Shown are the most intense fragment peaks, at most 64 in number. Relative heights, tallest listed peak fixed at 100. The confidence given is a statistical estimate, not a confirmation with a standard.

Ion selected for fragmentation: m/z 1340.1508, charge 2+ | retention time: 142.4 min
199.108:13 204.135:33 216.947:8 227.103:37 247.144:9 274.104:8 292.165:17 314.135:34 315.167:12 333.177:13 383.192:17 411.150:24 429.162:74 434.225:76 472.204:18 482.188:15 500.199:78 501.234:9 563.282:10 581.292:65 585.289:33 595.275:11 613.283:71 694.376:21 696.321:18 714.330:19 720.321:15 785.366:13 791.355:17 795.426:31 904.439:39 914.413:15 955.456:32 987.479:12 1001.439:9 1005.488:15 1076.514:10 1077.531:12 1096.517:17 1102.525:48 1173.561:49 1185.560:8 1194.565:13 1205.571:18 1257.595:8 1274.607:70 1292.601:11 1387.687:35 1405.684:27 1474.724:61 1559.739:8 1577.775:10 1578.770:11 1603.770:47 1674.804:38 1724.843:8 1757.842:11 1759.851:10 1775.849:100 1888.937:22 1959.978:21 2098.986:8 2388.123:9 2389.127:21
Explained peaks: y2 204.135, y3 333.177, y4 434.225, y5 581.292, y6 694.376, y7 795.426, y8 955.456, y9 1102.525, y10 1173.561, y11 1274.607, y12 1387.687, y13 1474.724, y14 1603.770, y15 1674.804, y16 1775.849, y17 1888.937, y18 1959.978, y22 2388.123, y22²⁺ 1194.565, b2 292.165, b6 720.321, b7 791.355, b8 904.439, b9 1005.488, b11 1205.571, b12 1292.601, b13 1405.684, b15 1577.775, b16 1724.843, b19 2098.986, y3-H2O 315.167, y5-H2O 563.282, y16-H2O 1757.842, y22-H2O²⁺ 1185.560, b4-NH3 501.234, b9-H2O 987.479, int PE-CO 199.108, int PE 227.103, int SDA 274.104, int PES 314.135, int PESD 429.162, int PESDA 500.199, int PESDAI 613.283, b15 13C 1578.770, y22 13C 2389.127
Plausible peptides:
1. YKPESDAITAESITAFC[Carbamidomethyl]TLFTEGK	high
Mods: carbamidomethylation on C17; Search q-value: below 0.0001

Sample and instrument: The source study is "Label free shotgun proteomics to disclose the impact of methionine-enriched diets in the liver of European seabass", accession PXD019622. Sampled organism(s): Dicentrarchus labrax. The sample: material: liver; time: 85 days of feeding. The protein sample was treated with trypsin for digestion. MS/MS acquired on Q Exactive.